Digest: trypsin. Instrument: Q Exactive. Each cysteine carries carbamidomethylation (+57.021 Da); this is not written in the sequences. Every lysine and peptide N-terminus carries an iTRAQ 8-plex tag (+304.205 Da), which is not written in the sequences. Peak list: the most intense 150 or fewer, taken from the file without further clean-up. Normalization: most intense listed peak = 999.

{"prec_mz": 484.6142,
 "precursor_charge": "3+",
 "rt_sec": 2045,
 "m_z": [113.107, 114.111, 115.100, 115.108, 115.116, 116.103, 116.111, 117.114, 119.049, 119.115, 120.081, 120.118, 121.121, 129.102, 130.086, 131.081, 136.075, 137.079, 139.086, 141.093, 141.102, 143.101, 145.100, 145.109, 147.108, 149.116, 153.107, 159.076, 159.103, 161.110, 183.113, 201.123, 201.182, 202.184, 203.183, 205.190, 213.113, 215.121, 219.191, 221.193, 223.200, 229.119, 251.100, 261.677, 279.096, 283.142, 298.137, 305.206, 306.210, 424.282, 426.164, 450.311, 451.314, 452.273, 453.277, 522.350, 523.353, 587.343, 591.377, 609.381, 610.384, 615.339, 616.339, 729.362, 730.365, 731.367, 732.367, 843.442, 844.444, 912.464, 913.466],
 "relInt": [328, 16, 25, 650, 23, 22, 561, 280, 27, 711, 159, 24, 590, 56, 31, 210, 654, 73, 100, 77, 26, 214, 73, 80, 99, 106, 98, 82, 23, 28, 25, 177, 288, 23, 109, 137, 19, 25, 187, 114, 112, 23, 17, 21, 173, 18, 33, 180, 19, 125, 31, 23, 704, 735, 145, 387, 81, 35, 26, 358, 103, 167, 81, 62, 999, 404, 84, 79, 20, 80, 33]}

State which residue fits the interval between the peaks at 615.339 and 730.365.
That is a gap of 115.026, so it matches aspartate (D) (residue mass 115.027).

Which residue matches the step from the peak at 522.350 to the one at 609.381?
Gap: 87.031 | Match: serine (S) | Residue mass: 87.032

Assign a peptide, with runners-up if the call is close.
FYDLSAK (99%)

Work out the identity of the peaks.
[(113.11, "reporter"), (114.11, "reporter"), (115.11, "reporter"), (115.12, "reporter"), (116.10, "reporter"), (116.11, "reporter"), (117.11, "reporter"), (119.12, "reporter"), (120.12, "reporter"), (121.12, "reporter"), (131.08, "internal SA-CO"), (136.08, "immonium Y"), (137.08, "immonium Y M+1"), (159.08, "internal SA"), (183.11, "internal LS-H2O"), (201.12, "internal LS"), (251.10, "internal YD-CO"), (261.68, "y2++"), (279.10, "internal YD"), (424.28, "a1+"), (451.31, "y1+"), (452.27, "b1+"), (453.28, "b1+ M+1"), (522.35, "y2+"), (523.35, "y2+ M+1"), (587.34, "a2+"), (591.38, "y3-H2O+"), (609.38, "y3+"), (610.38, "y3+ M+1"), (615.34, "b2+"), (616.34, "b2+ M+1"), (730.37, "b3+"), (731.37, "b3+ M+1"), (732.37, "b3+ M+2"), (843.44, "b4+"), (844.44, "b4+ M+1"), (912.46, "b5-H2O+"), (913.47, "b5-H2O+ M+1")]

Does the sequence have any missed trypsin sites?
None were missed.

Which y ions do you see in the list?
y1, y2 and y3.